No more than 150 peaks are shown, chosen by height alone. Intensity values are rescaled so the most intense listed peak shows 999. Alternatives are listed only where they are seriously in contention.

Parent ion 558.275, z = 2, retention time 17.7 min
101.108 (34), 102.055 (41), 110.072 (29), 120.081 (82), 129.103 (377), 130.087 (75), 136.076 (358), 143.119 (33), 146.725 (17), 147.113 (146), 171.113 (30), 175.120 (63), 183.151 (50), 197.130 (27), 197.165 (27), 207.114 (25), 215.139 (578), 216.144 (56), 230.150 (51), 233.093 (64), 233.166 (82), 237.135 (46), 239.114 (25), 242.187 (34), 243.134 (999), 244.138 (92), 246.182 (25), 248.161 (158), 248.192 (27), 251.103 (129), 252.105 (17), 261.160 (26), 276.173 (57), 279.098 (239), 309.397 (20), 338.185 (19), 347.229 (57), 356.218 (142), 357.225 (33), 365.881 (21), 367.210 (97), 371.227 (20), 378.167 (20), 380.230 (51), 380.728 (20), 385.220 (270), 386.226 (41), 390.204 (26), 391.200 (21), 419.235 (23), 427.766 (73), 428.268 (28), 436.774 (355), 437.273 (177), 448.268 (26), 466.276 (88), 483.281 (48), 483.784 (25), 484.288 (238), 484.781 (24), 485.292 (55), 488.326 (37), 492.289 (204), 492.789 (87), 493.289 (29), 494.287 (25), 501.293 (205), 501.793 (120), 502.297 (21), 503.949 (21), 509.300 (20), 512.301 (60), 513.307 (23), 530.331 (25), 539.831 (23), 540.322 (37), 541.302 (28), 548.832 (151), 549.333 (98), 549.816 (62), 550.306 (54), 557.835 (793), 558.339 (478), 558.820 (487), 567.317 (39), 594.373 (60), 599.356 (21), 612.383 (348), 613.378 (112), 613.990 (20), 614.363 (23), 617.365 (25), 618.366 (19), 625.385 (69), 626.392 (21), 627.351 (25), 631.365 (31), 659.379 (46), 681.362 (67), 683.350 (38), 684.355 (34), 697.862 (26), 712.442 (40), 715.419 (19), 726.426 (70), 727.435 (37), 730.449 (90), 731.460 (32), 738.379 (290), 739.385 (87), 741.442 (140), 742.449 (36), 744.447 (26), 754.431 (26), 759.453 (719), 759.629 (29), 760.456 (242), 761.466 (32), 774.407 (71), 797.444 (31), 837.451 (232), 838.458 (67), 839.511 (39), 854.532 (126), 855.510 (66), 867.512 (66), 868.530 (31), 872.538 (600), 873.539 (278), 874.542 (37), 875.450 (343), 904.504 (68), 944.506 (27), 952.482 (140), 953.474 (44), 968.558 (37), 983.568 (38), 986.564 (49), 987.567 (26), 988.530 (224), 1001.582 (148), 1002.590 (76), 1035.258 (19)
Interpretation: YDVGNGYTVK
Est. probability: 99%
Formula: C50H74N12O17; Explained intensity: 18%; Bond coverage: 8 of 9; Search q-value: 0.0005; Species: Methanococcus maripaludis; Neutral mass: 1114.535 Da; Peptide ends: one end was not made by the enzyme
Fragment annotation: 101.108 imm(K), 129.103 y1-H2O, 130.087 y1-NH3, 136.076 imm(Y), 147.113 y1, 246.182 y2, 251.103 a2, 252.105 a2 isotope, 279.098 b2, 347.229 y3, 378.167 b3, 419.235 y8++, 492.289 y4-H2O, 493.289 y4-H2O isotope, 567.317 y5, 681.362 y6, 738.379 y7, 739.385 y7 isotope, 837.451 y8, 838.458 y8 isotope, 952.482 y9

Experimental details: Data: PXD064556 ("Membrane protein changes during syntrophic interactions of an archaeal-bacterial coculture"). Species listed for the study: Nitratidesulfovibrio vulgaris str. Hildenborough and Methanococcus maripaludis S2. Stationary-phase cells pelleted, washed, sonicated in Tris; 100 µg protein reduced, alkylated and trypsin-digested by protein aggregation capture; peptides analysed by EASY nanoLC1000 with Orbitrap Exploris 480 MS/MS, label-free. Conditions of this sample: treatment: monoculture; material: whole cells; medium: CCMA medium, anaerobic, 37 °C; time: stationary phase. Peptides were produced with trypsin as the protease. Instrument and fragmentation method: Orbitrap Exploris 480, HCD.